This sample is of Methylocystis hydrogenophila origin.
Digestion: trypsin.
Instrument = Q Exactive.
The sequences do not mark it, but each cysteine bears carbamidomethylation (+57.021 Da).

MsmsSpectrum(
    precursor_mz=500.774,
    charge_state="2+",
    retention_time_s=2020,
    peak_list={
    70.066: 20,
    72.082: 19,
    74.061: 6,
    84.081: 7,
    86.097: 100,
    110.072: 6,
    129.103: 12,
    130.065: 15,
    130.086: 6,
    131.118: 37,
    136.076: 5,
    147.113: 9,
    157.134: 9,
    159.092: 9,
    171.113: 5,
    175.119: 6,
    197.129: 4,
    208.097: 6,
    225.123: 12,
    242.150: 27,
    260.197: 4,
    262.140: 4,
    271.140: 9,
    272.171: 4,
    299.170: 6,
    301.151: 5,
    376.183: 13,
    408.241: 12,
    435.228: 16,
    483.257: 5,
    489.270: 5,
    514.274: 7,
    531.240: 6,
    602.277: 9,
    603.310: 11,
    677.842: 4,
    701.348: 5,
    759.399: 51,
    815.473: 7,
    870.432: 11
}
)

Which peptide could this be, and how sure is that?
LQGVNINDK (confidence 99%)

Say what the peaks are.
| m/z | ion |
|---|---|
| 147.113 | y1 |
| 262.140 | y2 |
| 376.183 | y3 |
| 489.270 | y4 |
| 603.310 | y5 |
| 759.399 | y7 |
| 242.150 | b2 |
| 299.170 | b3 |
| 129.103 | y1-H2O |
| 130.086 | y1-NH3 |
| 870.432 | y8-NH3 |
| 435.228 | y8-H2O++ |
| 225.123 | b2-NH3 |
| 271.140 | internal GVN |
| 72.082 | Imm-V |
| 84.081 | Imm-K-NH3 |
| 86.097 | Imm-L/I |

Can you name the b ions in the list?
b2 and b3.

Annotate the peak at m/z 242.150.
m/z: 242.150 | Ion: b2 | Description: the first 2 residues (LQ), charge 1+

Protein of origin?
DNA-directed RNA polymerase subunit beta' (rpoC, A0A9W6LR85, Methylocystis echinoides), residues 1237 to 1245 (other genes whose proteins hold it: 1).